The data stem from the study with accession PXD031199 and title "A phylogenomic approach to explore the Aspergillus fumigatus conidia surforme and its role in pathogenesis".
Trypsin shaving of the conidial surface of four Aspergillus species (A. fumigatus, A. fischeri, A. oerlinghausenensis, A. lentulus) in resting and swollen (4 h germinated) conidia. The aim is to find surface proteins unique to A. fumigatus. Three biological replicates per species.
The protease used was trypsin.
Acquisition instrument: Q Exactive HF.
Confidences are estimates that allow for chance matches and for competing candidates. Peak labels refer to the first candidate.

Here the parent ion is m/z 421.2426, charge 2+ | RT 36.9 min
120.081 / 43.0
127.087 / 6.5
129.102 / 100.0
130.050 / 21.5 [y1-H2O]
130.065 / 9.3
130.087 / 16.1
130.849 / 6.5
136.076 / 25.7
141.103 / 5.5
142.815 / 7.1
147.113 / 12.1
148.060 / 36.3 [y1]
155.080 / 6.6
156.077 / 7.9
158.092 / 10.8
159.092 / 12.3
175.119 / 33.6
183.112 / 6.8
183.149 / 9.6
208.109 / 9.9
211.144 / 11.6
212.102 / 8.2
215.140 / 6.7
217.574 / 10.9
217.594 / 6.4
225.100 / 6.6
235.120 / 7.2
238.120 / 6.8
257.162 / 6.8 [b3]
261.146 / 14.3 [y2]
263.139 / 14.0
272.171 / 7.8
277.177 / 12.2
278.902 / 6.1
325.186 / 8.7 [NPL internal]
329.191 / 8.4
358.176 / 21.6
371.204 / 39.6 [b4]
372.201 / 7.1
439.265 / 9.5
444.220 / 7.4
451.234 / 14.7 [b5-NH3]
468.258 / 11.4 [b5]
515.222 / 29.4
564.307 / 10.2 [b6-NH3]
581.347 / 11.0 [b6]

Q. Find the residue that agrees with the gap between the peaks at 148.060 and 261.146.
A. The residue mass of leucine or isoleucine (L/I) is 113.084, which matches the gap of 113.086.

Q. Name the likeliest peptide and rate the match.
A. GAKNPLIE
Certainty: 98%

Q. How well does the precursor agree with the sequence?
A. Since the calculated m/z is 421.2425, the error works out to +0.2 ppm.

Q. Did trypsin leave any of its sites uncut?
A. 1, on the C-terminal side of K3.

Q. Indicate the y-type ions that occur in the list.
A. y1 and y2.

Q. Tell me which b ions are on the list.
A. b3, b4, b5 and b6.